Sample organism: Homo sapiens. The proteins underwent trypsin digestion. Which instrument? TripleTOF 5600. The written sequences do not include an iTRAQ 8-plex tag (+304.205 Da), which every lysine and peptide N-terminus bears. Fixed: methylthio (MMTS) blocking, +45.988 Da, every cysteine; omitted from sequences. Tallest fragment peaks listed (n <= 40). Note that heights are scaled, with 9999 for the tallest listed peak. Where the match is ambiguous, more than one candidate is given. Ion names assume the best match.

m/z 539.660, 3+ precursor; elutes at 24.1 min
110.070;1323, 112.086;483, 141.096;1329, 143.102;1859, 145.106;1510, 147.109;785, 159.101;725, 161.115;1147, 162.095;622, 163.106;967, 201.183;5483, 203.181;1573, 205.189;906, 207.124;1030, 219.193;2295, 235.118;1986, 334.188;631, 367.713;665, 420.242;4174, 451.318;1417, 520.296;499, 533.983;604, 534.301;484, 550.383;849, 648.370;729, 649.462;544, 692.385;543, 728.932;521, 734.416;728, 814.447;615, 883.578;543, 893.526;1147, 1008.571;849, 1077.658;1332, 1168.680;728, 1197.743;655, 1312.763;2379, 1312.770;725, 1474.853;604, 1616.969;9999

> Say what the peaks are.
451.318 (y1 +K), 550.383 (y2 +V), 649.462 (y3 +V), 883.578 (y5 +PH), 1197.743 (y8 +ASR), 420.242 (b1 +D), 734.416 (b4 +ASR), 367.713 (b4 2+), 534.301 (b7 2+ +PHV), 814.447 (b5-NH3), 533.983 (precursor-NH3 3+), 1616.969 (precursor), 334.188 (internal PHV), 110.070 (immonium H), 112.086 (immonium R-NH3)

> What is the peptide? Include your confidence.
DASRPHVVK
Estimated confidence: 0.99

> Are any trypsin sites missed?
It has none.

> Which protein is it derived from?
Growth factor receptor-bound protein 7 (GRB7, Q14451), residues 97 to 105.

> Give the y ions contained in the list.
y1, y2, y3, y5 and y8.